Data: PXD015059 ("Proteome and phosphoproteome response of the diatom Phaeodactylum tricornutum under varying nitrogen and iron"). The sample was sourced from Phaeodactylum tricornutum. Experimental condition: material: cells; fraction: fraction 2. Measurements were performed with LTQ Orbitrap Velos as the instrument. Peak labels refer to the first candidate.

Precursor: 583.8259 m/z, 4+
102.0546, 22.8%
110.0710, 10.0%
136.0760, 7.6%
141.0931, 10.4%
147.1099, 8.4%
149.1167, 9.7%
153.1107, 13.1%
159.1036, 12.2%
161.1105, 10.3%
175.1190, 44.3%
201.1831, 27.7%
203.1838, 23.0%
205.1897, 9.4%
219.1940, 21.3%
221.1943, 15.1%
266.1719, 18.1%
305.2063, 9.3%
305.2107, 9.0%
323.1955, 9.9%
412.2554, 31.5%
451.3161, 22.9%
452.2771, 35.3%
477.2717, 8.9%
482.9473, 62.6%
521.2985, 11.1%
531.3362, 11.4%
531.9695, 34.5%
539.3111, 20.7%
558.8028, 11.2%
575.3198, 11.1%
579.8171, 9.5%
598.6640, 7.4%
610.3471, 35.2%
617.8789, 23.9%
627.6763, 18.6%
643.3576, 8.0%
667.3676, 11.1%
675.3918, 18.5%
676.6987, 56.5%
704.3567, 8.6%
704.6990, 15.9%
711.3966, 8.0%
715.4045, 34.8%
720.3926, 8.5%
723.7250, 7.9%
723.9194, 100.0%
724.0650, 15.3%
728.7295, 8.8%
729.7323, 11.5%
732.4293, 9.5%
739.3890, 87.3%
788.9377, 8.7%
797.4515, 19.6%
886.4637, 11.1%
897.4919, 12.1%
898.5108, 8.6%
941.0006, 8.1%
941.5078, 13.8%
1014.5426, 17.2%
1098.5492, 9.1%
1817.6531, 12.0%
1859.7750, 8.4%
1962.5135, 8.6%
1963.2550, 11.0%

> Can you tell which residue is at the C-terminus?
Residue: arginine (R).

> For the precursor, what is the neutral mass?
M = (m/z − 1.00728) × 4 = 2331.274 Da.

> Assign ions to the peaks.
175.1190: y1 | 531.3362: y4 | 266.1719: y4²⁺ | 617.8789: y8²⁺ | 412.2554: y8³⁺ | 675.3918: y9²⁺ | 723.9194: y10²⁺ | 482.9473: y10³⁺ | 797.4515: y11²⁺ | 531.9695: y11³⁺ | 897.4919: y13²⁺ | 598.6640: y13³⁺ | 941.0006: y14²⁺ | 627.6763: y14³⁺ | 452.2771: b1 | 539.3111: b2 | 610.3471: b3 | 739.3890: b4 | 886.4637: b5 | 1098.5492: b7 | 643.3576: y5-NH3 | 715.4045: y10-NH3²⁺ | 788.9377: y11-NH3²⁺ | 521.2985: b2-H2O | 711.3966: a4 | 102.0546: imm. E | 305.2107: intact tag | 941.5078: y14²⁺ iso1

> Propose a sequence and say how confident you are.
1. (+304.21)-FSAEFPDK(+304.21)AAEISRR, probability 99%

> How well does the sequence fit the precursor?
The expected m/z is 583.8272, making the error -2.2 ppm.

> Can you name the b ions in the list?
b1, b2, b3, b4, b5 and b7.